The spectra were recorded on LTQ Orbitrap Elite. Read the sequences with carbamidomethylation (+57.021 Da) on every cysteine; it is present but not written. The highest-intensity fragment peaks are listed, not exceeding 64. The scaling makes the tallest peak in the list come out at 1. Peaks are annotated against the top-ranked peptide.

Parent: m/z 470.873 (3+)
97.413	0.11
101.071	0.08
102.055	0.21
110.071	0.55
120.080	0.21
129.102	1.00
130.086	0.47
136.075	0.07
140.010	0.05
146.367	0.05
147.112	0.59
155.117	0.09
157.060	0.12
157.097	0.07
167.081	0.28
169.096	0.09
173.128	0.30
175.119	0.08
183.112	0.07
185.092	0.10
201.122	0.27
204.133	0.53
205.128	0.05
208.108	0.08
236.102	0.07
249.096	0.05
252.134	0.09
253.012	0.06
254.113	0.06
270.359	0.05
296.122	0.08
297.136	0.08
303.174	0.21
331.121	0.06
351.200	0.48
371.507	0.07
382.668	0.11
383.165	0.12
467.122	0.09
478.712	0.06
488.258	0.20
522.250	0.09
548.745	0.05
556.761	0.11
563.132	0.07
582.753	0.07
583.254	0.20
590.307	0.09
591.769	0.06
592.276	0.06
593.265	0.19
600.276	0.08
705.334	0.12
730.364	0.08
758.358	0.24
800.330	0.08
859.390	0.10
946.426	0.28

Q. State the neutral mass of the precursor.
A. 1409.597 Da, from (m/z − 1.00728) × 3.

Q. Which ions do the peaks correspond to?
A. y1 at 147.11; y2 at 204.13; y3 at 351.20; y4 at 488.26; y6 at 730.36; y7 at 859.39; y8 at 946.43; y9 2+ at 522.25; b2 at 201.12; y1-H2O at 129.10; y1-NH3 at 130.09; y10-H3PO4 2+ at 556.76; y11-H3PO4 2+ at 600.28; b2-H2O at 183.11; a2 at 173.13; internal PS-CO at 157.10; internal PS-H2O at 167.08; internal PS at 185.09; internal SEN at 331.12; Imm-Q at 101.07; Imm-E at 102.06; Imm-H at 110.07; Imm-F at 120.08

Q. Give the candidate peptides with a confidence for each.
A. LSS[Phospho]PSENQHFGK
Est. probability: 95%
Other candidates: nothing close

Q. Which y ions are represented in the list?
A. y1, y2, y3, y4, y6, y7, y8 and y9.

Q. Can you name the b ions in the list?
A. b2.

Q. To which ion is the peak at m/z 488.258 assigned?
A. At m/z 488.258 the ion is y4, which denotes the last 4 residues (HFGK), charge 1+.